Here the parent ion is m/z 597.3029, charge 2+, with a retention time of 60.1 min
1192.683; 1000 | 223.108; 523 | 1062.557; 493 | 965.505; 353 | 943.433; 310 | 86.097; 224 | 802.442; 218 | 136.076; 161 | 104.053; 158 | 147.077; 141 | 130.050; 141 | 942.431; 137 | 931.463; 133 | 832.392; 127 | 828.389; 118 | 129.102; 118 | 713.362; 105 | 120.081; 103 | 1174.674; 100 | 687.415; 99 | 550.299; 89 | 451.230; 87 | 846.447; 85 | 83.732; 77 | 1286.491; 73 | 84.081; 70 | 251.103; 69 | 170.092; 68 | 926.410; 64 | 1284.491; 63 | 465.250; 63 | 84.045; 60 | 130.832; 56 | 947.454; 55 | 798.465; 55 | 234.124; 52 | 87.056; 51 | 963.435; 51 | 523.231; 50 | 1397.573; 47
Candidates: {"MPYDSNRVVL": "very strong"}
Mass error: +0.2 ppm; Intensity explained: 30%; Bond coverage: 5 of 9; Protein match: Tyrosine-protein phosphatase non-receptor type 23 (PTPN23, Q9H3S7); Protein positions: 1227-1236; Observed mass: 1192.591 Da; Order not fixed by the main ion series: S5-V8, V9-L10
Ion assignments:
imm. L/I: 86.097
imm. N: 87.056
imm. M: 104.053
imm. Y: 136.076
y6: 687.415
y7: 802.442
b8: 963.435
y8: 965.505
y9: 1062.557

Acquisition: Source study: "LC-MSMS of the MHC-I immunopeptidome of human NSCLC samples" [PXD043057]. The sample derives from Homo sapiens. Conditions of this sample: material: lung tumor tissue; clinical group: non-small cell lung carcinoma; extract: MHC class I immunoprecipitation (W6/32), eluted peptides. Take into account that no protease digestion was applied to these peptides. Spectra were acquired on orbitrap.